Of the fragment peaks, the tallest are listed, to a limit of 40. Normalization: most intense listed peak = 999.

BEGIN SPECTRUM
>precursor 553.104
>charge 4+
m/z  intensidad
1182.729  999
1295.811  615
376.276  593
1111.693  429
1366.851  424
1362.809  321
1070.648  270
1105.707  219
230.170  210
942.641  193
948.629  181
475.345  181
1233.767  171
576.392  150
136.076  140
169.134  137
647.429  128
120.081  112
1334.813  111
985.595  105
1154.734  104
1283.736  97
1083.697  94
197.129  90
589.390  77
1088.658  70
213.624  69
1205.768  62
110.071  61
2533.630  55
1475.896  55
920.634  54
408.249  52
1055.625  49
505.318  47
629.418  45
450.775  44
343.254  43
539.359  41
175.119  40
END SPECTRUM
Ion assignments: imm(F) (120.081) | imm(Y) (136.076) | internal-PV-CO (169.134) | internal-PV (197.129) | tag ion (230.170) | b1 (343.254) | y1 (376.276) | y2 (475.345) | y3 (576.392) | y4-H2O (629.418) | y4 (647.429) | a4 (920.634) | b4 (948.629) | a5 (1083.697) | b5 (1111.693) | a6 (1154.734) | b6 (1182.729) | b7 (1295.811) | b8 (1366.851)
Hits:
  (+229.16)-IK(+229.16)TFYALAPVATVK(+229.16), 0.99
PTMs: a TMT 6/10/11-plex tag on the N-terminus, a TMT 6/10/11-plex tag on K2 and a TMT 6/10/11-plex tag on K14 | Molecular formula: C98[13C]12H180N19[15N]3O24 | Bonds covered: 10 of 13 | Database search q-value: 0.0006 | From protein: Gastric triacylglycerol lipase (LIPF, P07098) | Precursor neutral mass: 2208.387 Da

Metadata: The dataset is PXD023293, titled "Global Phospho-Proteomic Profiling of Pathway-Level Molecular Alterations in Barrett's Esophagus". This sample is of Homo sapiens origin. Sample details: material: esophageal biopsy; multiplexed: Barrett's esophagus, paired adjacent normal and non-Barrett's control biopsies. The peptides come from proteins digested with trypsin. Instrument | Q Exactive HF-X. Multiply charged fragments may be listed at their singly charged m/z, since the data were charge-deconvoluted.